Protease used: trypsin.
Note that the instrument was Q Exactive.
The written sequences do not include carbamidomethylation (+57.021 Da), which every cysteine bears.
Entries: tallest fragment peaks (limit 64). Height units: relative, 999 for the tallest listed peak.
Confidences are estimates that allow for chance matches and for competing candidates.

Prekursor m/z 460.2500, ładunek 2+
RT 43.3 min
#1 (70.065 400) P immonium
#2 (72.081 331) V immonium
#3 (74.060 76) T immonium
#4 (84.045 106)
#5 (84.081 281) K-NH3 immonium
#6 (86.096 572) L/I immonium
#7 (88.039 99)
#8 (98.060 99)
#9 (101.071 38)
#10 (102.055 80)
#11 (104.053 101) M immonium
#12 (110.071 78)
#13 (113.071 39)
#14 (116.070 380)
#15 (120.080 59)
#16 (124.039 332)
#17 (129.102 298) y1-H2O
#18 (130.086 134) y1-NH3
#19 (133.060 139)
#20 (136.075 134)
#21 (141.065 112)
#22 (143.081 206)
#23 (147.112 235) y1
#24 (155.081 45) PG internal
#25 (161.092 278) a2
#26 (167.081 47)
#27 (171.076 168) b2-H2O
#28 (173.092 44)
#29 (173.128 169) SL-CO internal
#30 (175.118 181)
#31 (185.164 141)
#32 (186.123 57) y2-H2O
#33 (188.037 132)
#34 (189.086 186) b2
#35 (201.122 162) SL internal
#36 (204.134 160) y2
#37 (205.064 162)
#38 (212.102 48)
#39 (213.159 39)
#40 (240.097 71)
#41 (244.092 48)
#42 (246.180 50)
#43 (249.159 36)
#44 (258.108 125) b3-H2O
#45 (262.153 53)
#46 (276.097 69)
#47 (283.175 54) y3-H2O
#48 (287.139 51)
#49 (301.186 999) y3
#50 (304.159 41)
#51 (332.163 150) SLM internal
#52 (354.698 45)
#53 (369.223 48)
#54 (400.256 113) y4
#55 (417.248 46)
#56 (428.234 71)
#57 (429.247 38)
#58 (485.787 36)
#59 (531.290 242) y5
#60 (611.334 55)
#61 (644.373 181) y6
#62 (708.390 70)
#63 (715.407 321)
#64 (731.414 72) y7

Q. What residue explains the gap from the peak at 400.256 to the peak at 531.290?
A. The interval measures 131.034 and matches methionine (M), residue mass 131.040.

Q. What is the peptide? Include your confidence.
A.
  STSLMVPGK (0.99)

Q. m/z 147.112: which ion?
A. m/z 147.112 = y1; the last residue (K), charge 1+.

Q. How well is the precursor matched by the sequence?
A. The expected m/z is 460.2495, making the error +1.1 ppm.

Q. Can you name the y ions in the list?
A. y1, y2, y3, y4, y5, y6 and y7.

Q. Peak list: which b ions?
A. b2.